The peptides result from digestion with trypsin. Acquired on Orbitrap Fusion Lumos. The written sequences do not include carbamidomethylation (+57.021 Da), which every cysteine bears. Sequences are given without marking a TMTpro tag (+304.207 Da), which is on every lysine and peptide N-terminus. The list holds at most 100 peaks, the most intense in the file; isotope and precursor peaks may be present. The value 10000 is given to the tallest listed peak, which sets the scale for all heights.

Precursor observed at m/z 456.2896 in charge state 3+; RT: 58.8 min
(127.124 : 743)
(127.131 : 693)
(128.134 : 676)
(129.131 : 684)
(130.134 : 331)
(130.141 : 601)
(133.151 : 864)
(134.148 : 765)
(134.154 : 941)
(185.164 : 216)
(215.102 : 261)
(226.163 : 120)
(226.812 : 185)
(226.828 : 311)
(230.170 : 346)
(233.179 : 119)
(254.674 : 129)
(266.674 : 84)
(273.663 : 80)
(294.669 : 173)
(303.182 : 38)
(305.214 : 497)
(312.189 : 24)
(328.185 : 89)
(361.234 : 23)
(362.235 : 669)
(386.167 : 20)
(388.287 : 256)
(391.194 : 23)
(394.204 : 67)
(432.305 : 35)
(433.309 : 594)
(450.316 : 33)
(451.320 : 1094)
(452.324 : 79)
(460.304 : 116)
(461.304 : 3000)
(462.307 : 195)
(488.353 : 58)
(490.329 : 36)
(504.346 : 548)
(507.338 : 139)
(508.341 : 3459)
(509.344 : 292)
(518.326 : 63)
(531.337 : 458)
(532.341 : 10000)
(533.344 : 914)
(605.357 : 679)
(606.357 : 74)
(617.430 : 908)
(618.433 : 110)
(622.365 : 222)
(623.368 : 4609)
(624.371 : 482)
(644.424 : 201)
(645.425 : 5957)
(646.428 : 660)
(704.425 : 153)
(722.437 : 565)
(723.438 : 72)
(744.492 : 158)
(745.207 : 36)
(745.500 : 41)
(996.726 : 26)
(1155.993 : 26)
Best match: GVALVDGK
How sure: 99%
Molecular formula: C49[13C]14H109N11[15N]4O17; Theoretical neutral mass: 1365.8477 Da; Neutral mass: 1365.847 Da; Stretches of unproven order: none
Annotated peaks:
mz,ion
127.12,reporter ion
127.13,reporter ion
128.13,reporter ion
129.13,reporter ion
130.13,reporter ion
130.14,reporter ion
133.15,reporter ion
134.15,reporter ion
134.15,reporter ion
215.10,internal VD
226.16,y1++
254.67,y2++
303.18,y3-H2O++
305.21,intact tag
312.19,y3++
328.19,internal LVD
362.24,b1
433.31,a2
451.32,y1
452.32,y1 isotope
461.30,b2
462.31,b2 isotope
490.33,y2-H2O
504.35,a3
508.34,y2
509.34,y2 isotope
532.34,b3
533.34,b3 isotope
605.36,y3-H2O
606.36,y3-H2O isotope
617.43,a4
618.43,a4 isotope
623.37,y3
624.37,y3 isotope
645.43,b4
646.43,b4 isotope
704.43,y4-H2O
722.44,y4
723.44,y4 isotope
744.49,b5
745.50,b5 isotope